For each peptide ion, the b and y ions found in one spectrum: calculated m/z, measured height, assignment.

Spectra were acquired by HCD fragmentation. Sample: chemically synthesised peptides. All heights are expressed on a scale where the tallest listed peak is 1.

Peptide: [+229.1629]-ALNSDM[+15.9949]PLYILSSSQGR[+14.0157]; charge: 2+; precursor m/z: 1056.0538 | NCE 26
add_peak(301.207, 0.01) (b1)
add_peak(414.291, 0.01) (b2)
add_peak(528.334, 0.01) (b3)
add_peak(730.393, 0.06) (b5)
add_peak(877.429, 0.01) (b6)
add_peak(1024.542, 1.00) (y9)
add_peak(1234.679, 0.01) (y11)
add_peak(1381.714, 0.01) (y12)

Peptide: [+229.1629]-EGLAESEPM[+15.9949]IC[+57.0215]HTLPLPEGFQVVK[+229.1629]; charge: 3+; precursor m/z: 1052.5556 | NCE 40
add_peak(359.213, 0.18) (b1)
add_peak(376.276, 0.74) (y1)
add_peak(416.234, 0.18) (b2)
add_peak(475.344, 0.31) (y2)
add_peak(529.318, 0.28) (b3)
add_peak(574.413, 0.17) (y3)
add_peak(600.355, 0.31) (b4)
add_peak(702.471, 0.07) (y4)
add_peak(729.398, 0.47) (b5)
add_peak(816.430, 0.30) (b6)
add_peak(849.540, 0.06) (y5)
add_peak(906.561, 0.14) (y6)
add_peak(945.473, 1.00) (b7)
add_peak(1042.525, 0.09) (b8)
add_peak(1125.553, 0.23) (b18²⁺)
add_peak(1132.656, 0.29) (y8)
add_peak(1189.561, 0.07) (b9)
add_peak(1245.740, 0.04) (y9)
add_peak(1302.645, 0.05) (b10)
add_peak(1342.793, 0.11) (y10)
add_peak(1370.716, 0.04) (y22²⁺)
add_peak(1462.676, 0.04) (b11)

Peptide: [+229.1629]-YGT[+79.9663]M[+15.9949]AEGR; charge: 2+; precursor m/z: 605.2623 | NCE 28
add_peak(175.119, 0.17) (y1)
add_peak(232.140, 1.00) (y2)
add_peak(361.183, 0.21) (y3)
add_peak(393.234, 0.12) (b1)
add_peak(432.220, 0.17) (y4)
add_peak(450.255, 0.09) (b2)
add_peak(579.255, 0.60) (y5)
add_peak(631.269, 0.12) (b3)
add_peak(849.342, 0.10) (b5)
add_peak(978.384, 0.29) (b6)
add_peak(1035.406, 0.07) (b7)

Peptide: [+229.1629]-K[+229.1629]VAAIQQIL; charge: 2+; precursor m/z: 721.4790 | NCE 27
add_peak(132.102, 0.01) (y1)
add_peak(245.186, 0.03) (y2)
add_peak(373.245, 0.02) (y3)
add_peak(414.789, 0.02) (b4²⁺)
add_peak(471.331, 0.05) (b5²⁺)
add_peak(501.303, 0.02) (y4)
add_peak(535.360, 0.18) (b6²⁺)
add_peak(587.428, 0.02) (b1)
add_peak(599.390, 1.00) (b7²⁺)
add_peak(655.932, 0.94) (b8²⁺)
add_peak(686.497, 0.01) (b2)
add_peak(757.534, 0.02) (b3)
add_peak(828.571, 0.03) (b4)
add_peak(941.655, 0.06) (b5)
add_peak(1069.713, 0.06) (b6)
add_peak(1197.772, 0.02) (b7)

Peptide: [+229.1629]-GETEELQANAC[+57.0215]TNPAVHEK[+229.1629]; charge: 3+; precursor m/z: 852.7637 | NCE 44
add_peak(287.192, 0.04) (b1)
add_peak(321.692, 0.13) (y3²⁺)
add_peak(376.276, 0.31) (y1)
add_peak(416.234, 0.14) (b2)
add_peak(455.271, 0.02) (y6²⁺)
add_peak(505.318, 0.34) (y2)
add_peak(517.282, 0.13) (b3)
add_peak(642.377, 0.33) (y3)
add_peak(646.325, 0.39) (b4)
add_peak(741.446, 0.11) (y4)
add_peak(775.367, 1.00) (b5)
add_peak(812.483, 0.04) (y5)
add_peak(888.451, 0.33) (b6)
add_peak(909.536, 0.11) (y6)
add_peak(1016.510, 0.20) (b7)
add_peak(1087.547, 0.07) (b8)
add_peak(1201.590, 0.06) (b9)
add_peak(1272.627, 0.02) (b10)

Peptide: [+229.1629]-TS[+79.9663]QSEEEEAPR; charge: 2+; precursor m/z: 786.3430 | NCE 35
add_peak(175.119, 0.50) (y1)
add_peak(272.172, 0.54) (y2)
add_peak(331.218, 0.47) (b1)
add_peak(343.209, 1.00) (y3)
add_peak(472.251, 0.61) (y4)
add_peak(498.216, 0.18) (b2)
add_peak(601.294, 0.46) (y5)
add_peak(730.337, 0.37) (y6)
add_peak(842.349, 0.13) (b5)
add_peak(859.379, 0.12) (y7)
add_peak(946.411, 0.32) (y8)
add_peak(971.392, 0.13) (b6)
add_peak(1074.470, 0.40) (y9)
add_peak(1100.435, 0.16) (b7)
add_peak(1229.477, 0.17) (b8)

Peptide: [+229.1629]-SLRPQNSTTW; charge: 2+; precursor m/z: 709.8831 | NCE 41
add_peak(205.097, 1.00) (y1)
add_peak(306.145, 0.67) (y2)
add_peak(317.202, 0.74) (b1)
add_peak(406.253, 0.11) (b5²⁺)
add_peak(430.286, 0.78) (b2)
add_peak(463.274, 0.22) (b6²⁺)
add_peak(506.790, 0.33) (b7²⁺)
add_peak(557.314, 0.26) (b8²⁺)
add_peak(586.387, 0.26) (b3)
add_peak(607.838, 0.19) (b9²⁺)
add_peak(683.440, 0.19) (b4)
add_peak(811.499, 0.07) (b5)
add_peak(833.379, 0.15) (y7)
add_peak(925.542, 0.11) (b6)
add_peak(989.480, 0.04) (y8)
add_peak(1012.574, 0.11) (b7)
add_peak(1102.564, 0.11) (y9)
add_peak(1113.621, 0.04) (b8)
add_peak(1214.669, 0.04) (b9)

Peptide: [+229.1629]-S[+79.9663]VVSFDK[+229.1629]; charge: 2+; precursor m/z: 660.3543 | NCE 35
add_peak(376.276, 1.00) (y1)
add_peak(397.169, 0.29) (b1)
add_peak(491.303, 0.18) (y2)
add_peak(496.237, 0.02) (b2)
add_peak(595.305, 0.12) (b3)
add_peak(638.371, 0.18) (y3)
add_peak(725.403, 0.39) (y4)
add_peak(824.472, 0.23) (y5)
add_peak(923.540, 0.14) (y6)
add_peak(944.433, 0.06) (b6)

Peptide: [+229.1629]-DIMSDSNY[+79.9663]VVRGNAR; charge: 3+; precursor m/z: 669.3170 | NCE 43
add_peak(175.119, 0.80) (y1)
add_peak(246.156, 0.14) (y2)
add_peak(287.164, 0.06) (y5²⁺)
add_peak(336.699, 0.09) (y6²⁺)
add_peak(345.197, 1.00) (b1)
add_peak(360.199, 0.09) (y3)
add_peak(386.233, 0.08) (y7²⁺)
add_peak(417.220, 0.54) (y4)
add_peak(458.281, 0.70) (b2)
add_peak(507.748, 0.02) (y8²⁺)
add_peak(573.322, 0.03) (y5)
add_peak(589.322, 0.42) (b3)
add_peak(608.285, 0.24) (y10²⁺)
add_peak(665.799, 0.02) (y11²⁺)
add_peak(672.390, 0.02) (y6)
add_peak(676.354, 0.14) (b4)
add_peak(709.315, 0.03) (y12²⁺)
add_peak(774.835, 0.04) (y13²⁺)
add_peak(791.381, 0.50) (b5)
add_peak(831.377, 0.03) (y14²⁺)
add_peak(878.413, 0.10) (b6)
add_peak(880.897, 0.02) (b13²⁺)
add_peak(992.456, 0.11) (b7)
add_peak(1235.485, 0.02) (b8)

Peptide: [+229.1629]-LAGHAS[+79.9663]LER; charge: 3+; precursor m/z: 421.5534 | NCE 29
add_peak(175.119, 0.23) (y1)
add_peak(304.162, 0.05) (y2)
add_peak(304.690, 0.87) (b4²⁺)
add_peak(340.208, 0.17) (b5²⁺)
add_peak(343.254, 0.04) (b1)
add_peak(396.674, 0.06) (y6²⁺)
add_peak(414.291, 0.11) (b2)
add_peak(417.246, 0.17) (y3)
add_peak(423.707, 0.05) (b6²⁺)
add_peak(425.184, 0.02) (y7²⁺)
add_peak(471.313, 1.00) (b3)
add_peak(544.771, 0.02) (b8²⁺)
add_peak(584.244, 0.07) (y4)
add_peak(608.372, 0.09) (b4)
add_peak(655.281, 0.03) (y5)

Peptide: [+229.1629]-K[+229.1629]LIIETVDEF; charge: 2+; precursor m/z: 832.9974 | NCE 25
add_peak(166.086, 0.02) (y1)
add_peak(295.129, 0.02) (y2)
add_peak(410.156, 0.03) (y3)
add_peak(528.365, 0.15) (b5²⁺)
add_peak(578.889, 0.25) (b6²⁺)
add_peak(587.428, 0.03) (b1)
add_peak(628.423, 0.34) (b7²⁺)
add_peak(685.937, 0.78) (b8²⁺)
add_peak(739.314, 0.02) (y6)
add_peak(750.458, 1.00) (b9²⁺)
add_peak(813.596, 0.06) (b3)
add_peak(926.680, 0.05) (b4)
add_peak(1055.723, 0.04) (b5)

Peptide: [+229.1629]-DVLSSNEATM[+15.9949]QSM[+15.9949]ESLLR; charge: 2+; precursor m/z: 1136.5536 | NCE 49
add_peak(175.119, 0.26) (y1)
add_peak(288.203, 0.04) (y2)
add_peak(345.197, 1.00) (b1)
add_peak(401.287, 0.06) (y3)
add_peak(444.266, 0.36) (b2)
add_peak(488.319, 0.11) (y4)
add_peak(557.350, 0.22) (b3)
add_peak(617.362, 0.04) (y5)
add_peak(644.382, 0.11) (b4)
add_peak(731.414, 0.06) (b5)
add_peak(845.457, 0.08) (b6)
add_peak(974.499, 0.07) (b7)
add_peak(1045.536, 0.04) (b8)

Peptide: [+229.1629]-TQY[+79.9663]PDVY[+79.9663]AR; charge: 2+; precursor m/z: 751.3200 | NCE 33
add_peak(175.119, 0.50) (y1)
add_peak(246.156, 0.21) (y2)
add_peak(331.218, 0.29) (b1)
add_peak(459.276, 0.28) (b2)
add_peak(489.186, 0.21) (y3)
add_peak(586.215, 0.01) (y8²⁺)
add_peak(588.254, 1.00) (y4)
add_peak(799.359, 0.01) (b4)
add_peak(800.334, 0.47) (y6)
add_peak(914.386, 0.50) (b5)
add_peak(1013.454, 0.14) (b6)
add_peak(1043.364, 0.08) (y7)
add_peak(1256.484, 0.07) (b7)
add_peak(1327.521, 0.09) (b8)